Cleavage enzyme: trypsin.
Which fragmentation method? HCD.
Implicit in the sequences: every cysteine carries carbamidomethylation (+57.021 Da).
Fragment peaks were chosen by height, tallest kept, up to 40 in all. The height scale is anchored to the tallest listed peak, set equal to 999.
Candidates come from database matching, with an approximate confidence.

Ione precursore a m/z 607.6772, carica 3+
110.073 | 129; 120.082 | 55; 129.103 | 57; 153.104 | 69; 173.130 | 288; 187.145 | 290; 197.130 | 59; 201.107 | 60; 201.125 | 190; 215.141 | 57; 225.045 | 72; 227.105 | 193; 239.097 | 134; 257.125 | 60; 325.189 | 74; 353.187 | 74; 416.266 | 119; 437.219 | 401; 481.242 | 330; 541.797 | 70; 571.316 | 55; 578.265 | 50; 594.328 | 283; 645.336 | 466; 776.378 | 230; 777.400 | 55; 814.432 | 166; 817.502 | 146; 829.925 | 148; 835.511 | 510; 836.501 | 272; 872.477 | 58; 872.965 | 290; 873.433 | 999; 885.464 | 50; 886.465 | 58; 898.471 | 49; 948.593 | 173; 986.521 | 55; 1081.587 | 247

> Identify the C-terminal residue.
R, that is, arginine.

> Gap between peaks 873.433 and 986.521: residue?
With a residue mass of 113.084, leucine or isoleucine (L/I) matches the gap of 113.088.

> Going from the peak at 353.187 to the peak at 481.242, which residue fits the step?
The distance between the peaks is 128.055, which fits the residue mass of glutamine (Q), 128.059.

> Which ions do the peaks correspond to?
416.266 = y3, 645.336 = y5, 776.378 = y6, 873.433 = y7, 437.219 = y7^2+, 986.521 = y8, 353.187 = b4, 481.242 = b5, 594.328 = b6, 835.511 = b8, 948.593 = b9, 1081.587 = y9-18, 541.797 = y9-17^2+, 817.502 = b8-18, 197.130 = a2, 325.189 = a4, 257.125 = internal GAQ

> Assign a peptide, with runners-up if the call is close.
[-17.0265]-QIGAQLKLLPMNDQIR (confident)

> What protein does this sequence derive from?
Uracil phosphoribosyltransferase homolog (UPRT, Q96BW1), residues 105 to 120.